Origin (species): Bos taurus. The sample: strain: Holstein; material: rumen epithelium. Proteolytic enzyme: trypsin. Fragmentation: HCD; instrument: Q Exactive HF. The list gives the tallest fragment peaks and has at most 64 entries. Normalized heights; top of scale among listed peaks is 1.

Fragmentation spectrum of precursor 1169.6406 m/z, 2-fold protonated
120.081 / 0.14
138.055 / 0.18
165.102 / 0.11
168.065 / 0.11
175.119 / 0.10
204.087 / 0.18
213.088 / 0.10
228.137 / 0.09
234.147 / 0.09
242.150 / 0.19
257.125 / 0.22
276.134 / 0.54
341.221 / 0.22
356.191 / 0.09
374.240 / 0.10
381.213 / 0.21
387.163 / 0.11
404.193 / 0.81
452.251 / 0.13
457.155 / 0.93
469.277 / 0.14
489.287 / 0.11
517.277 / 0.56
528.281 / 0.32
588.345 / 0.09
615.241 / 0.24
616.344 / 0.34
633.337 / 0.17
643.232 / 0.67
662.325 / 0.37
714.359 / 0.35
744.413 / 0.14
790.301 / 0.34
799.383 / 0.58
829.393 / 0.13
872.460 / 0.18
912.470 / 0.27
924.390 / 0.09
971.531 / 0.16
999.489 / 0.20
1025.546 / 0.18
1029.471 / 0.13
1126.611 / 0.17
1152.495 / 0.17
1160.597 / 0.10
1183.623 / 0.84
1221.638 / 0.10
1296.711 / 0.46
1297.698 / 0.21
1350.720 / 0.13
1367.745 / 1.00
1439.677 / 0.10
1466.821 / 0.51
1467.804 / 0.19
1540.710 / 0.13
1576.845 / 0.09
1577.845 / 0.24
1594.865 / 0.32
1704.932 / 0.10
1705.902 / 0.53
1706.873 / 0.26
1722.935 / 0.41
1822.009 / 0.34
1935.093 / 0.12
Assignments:
* 374.24 = y3 +NLK
* 662.33 = y5 +C(+57.02)Q
* 799.38 = y6 +H
* 912.47 = y7 +L
* 1025.55 = y8 +L
* 1126.61 = y9 +T
* 1183.62 = y10 +G
* 1296.71 = y11 +L
* 1367.75 = y12 +A
* 1466.82 = y13 +V
* 1594.87 = y14 +Q
* 1722.94 = y15 +Q
* 1822.01 = y16 +V
* 1935.09 = y17 +L
* 276.13 = b2 +FQ
* 404.19 = b3 +Q
* 517.28 = b4 +L
* 616.34 = b5 +V
* 744.41 = b6 +Q
* 872.46 = b7 +Q
* 971.53 = b8 +V
* 1350.72 = y12-NH3
* 1576.85 = y14-H2O
* 1577.85 = y14-NH3
* 1704.93 = y15-H2O
* 1705.90 = y15-NH3
* 387.16 = b3-NH3
* 242.15 = internal-QL
* 257.13 = internal-QQ
* 341.22 = internal-QLV
* 356.19 = internal-VQQ
* 469.28 = internal-QQLV
* 120.08 = immonium F
Suggested sequence: FQQLVQQVALGTLLHC(+57.02)QNLK (0.99)
PTMs: carbamidomethylation on C16
Formula: C104H172N30O29S
Monoisotopic mass: 2337.2627 Da
Precursor mass error: +1.7 ppm
Explained intensity: 63%
Bond coverage: 15 of 19
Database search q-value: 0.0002
Protein match: Elongation factor Ts, mitochondrial (TSFM, P43896)
Species: Bos taurus
Residues the ladder does not order: F1-Q2, C16-Q17, N18-K20